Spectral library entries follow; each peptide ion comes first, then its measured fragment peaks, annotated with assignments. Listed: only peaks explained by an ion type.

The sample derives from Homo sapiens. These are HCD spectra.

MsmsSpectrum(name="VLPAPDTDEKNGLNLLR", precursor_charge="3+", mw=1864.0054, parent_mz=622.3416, mzs=np.array([102.0555, 158.0925, 175.1192, 185.1651, 213.1601, 288.2033, 429.1598, 515.3338, 636.8514, 733.8812, 734.3825, 742.8890, 778.4075, 799.4801, 826.9347, 927.5765, 1056.6217]), intensities=np.array([271, 108, 645, 915, 313, 107, 199, 128, 225, 112, 213, 1000, 224, 311, 181, 109, 111]), assignment=["imm(E)", "y1-NH3", "y1", "a2", "b2", "y2", "int. PDTD", "y4", "y11++", "y13-H2O++", "y13-NH3++", "y13++", "y14++", "y7", "y15++", "y8", "y9"])
Match probability: 99%

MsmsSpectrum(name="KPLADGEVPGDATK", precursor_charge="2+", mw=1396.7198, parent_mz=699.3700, mzs=np.array([129.1027, 130.0865, 147.1132, 183.1494, 209.1294, 211.1448, 226.1563, 248.1609, 270.1088, 282.1821, 319.1991, 321.2291, 339.2395, 341.1467, 397.2098, 410.2773, 417.1976, 442.1926, 491.2484, 525.3017, 570.2841, 583.2696, 588.3002, 635.3247, 687.3703, 690.3611, 690.8615, 711.3676, 782.4429, 810.4385, 873.4355, 988.4607, 1059.5012, 1061.5247, 1079.5526, 1150.5836, 1151.5876, 1172.5791, 1251.6195, 1269.6332]), intensities=np.array([511, 135, 203, 243, 47, 229, 206, 201, 147, 243, 247, 140, 123, 105, 261, 160, 41, 40, 56, 193, 155, 54, 1000, 379, 148, 400, 722, 162, 54, 461, 350, 198, 251, 41, 169, 97, 99, 206, 95, 262]), assignment=["y1-H2O", "y1-NH3", "y1", "int. PL-CO", "b2-NH3", "int. PL", "b2", "y2", "int. PGD", "int. PLA", "y3", "b3-H2O", "b3", "int. PGDA", "b8-NH3++", "b4", "y4-NH3", "int. PGDAT", "y5", "b5", "y6-H2O", "int. PLADGE", "y6", "y13++", "y7", "precursor-H2O++", "precursor-NH3++", "b7", "a8", "b8", "y9", "y10", "y11", "b11-H2O", "b11", "b12", "b12 M+1", "y12", "b13", "y13"])
Match probability: 99%

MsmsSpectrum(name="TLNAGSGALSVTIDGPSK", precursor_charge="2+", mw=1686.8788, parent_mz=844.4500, mzs=np.array([129.1022, 158.0926, 185.0931, 185.1276, 186.0873, 187.1440, 197.1283, 201.1236, 215.1391, 228.1340, 229.1181, 242.1502, 243.1091, 301.1869, 329.1834, 331.1999, 388.2185, 400.2205, 503.2456, 616.3280, 672.3251, 717.3797, 816.4524, 903.4788, 1016.5677, 1087.5869, 1144.6204, 1213.6304, 1231.6541, 1288.6810, 1359.7020, 1473.7495]), intensities=np.array([138, 190, 89, 176, 335, 1000, 137, 267, 569, 137, 169, 141, 133, 559, 419, 134, 667, 197, 348, 163, 160, 391, 262, 747, 523, 286, 558, 168, 364, 681, 252, 141]), assignment=["y1-H2O", "int. NA-CO", "int. PS", "int. AL", "int. NA", "a2", "b2-H2O", "int. LS", "b2", "int. LN", "int. ID", "int. GAL", "int. NAG", "a3", "b3", "y3", "y4", "b4", "y5", "y6", "b8", "y7", "y8", "y9", "y10", "y11", "y12", "y13-H2O", "y13", "y14", "y15", "y16"])
Match probability: 99%

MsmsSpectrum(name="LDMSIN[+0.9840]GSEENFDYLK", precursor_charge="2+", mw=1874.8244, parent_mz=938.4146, mzs=np.array([129.1021, 130.0861, 136.0753, 147.1123, 191.0839, 201.0686, 201.1228, 219.0791, 229.1177, 260.1961, 316.0957, 334.1058, 360.1570, 423.2590, 429.1794, 447.1899, 538.2875, 685.3533, 715.3193, 799.3972, 928.4363, 1144.5127, 1201.5348, 1298.5499, 1299.5441, 1316.5605, 1429.6479, 1516.6780]), intensities=np.array([118, 44, 102, 94, 40, 45, 144, 144, 366, 66, 144, 84, 88, 119, 392, 171, 134, 85, 52, 110, 113, 146, 217, 95, 117, 1000, 188, 130]), assignment=["y1-H2O", "y1-NH3", "imm(Y)", "y1", "int. MS-CO", "int. MS-H2O", "a2", "int. MS", "b2", "y2", "int. DMS-H2O", "int. DMS", "b3", "y3", "b4-H2O", "b4", "y4", "y5", "y12++", "y6", "y7", "y9", "y10", "y11-H2O", "y11-NH3", "y11", "y12", "y13"])
Match probability: 99%

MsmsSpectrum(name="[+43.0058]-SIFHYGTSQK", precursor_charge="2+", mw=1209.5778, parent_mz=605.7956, mzs=np.array([84.0450, 84.0814, 86.0970, 101.0715, 110.0716, 120.0809, 129.1023, 130.0862, 131.0451, 136.0755, 147.1127, 216.0977, 226.1180, 244.1282, 257.1387, 257.1615, 258.1442, 275.1711, 285.1339, 301.1295, 317.1463, 362.2033, 391.1975, 410.7006, 484.2404, 520.2728, 528.2614, 665.3204, 683.3350, 820.3944, 831.3727, 967.4642]), intensities=np.array([169, 455, 1000, 174, 829, 372, 757, 298, 59, 108, 307, 52, 367, 154, 81, 68, 168, 48, 220, 115, 78, 110, 45, 136, 74, 212, 124, 44, 370, 207, 45, 95]), assignment=["imm(Q-NH3)", "imm(K-NH3)", "imm(L/I)", "imm(Q)", "imm(H)", "imm(F)", "y1-H2O", "y1-NH3", "b1", "imm(Y)", "y1", "int. SQ", "b2-H2O", "b2", "int. FH-CO", "y2-H2O", "y2-NH3", "y2", "int. FH", "int. HY", "int. TSQ", "y3", "b3", "y7++", "y8++", "y5", "b4", "y6-H2O", "y6", "y7", "b7-H2O", "y8"])
Match probability: 99%